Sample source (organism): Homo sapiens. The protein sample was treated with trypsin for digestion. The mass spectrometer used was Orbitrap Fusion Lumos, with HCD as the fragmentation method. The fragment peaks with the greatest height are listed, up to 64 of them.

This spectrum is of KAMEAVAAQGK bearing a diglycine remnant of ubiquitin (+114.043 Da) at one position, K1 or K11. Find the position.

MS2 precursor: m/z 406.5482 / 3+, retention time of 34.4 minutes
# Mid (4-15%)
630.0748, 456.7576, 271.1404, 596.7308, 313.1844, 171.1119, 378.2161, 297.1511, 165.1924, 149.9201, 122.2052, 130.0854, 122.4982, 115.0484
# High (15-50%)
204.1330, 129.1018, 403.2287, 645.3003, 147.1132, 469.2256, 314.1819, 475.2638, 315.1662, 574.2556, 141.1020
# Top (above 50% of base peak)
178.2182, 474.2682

K1 is the modified position, so the peptide reads K(+114.04)AMEAVAAQGK. Putting the modification on K1 matches y2 at 204.1330, y4 at 403.2287 and y5 at 474.2682; putting it on K11 does not.

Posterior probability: 0.99
Marked peaks: y5 at 474.27 | y2 at 204.13 | y1-H2O at 129.10 | y4 at 403.23 | b5 at 645.30 | y1 at 147.11 | b2 at 314.18 | y3-NH3 at 315.17 | b4 at 574.26 | int. AAQ at 271.14 | int. AVAA at 313.18 | int. AV at 171.11 | b2-NH3 at 297.15 | y1-NH3 at 130.09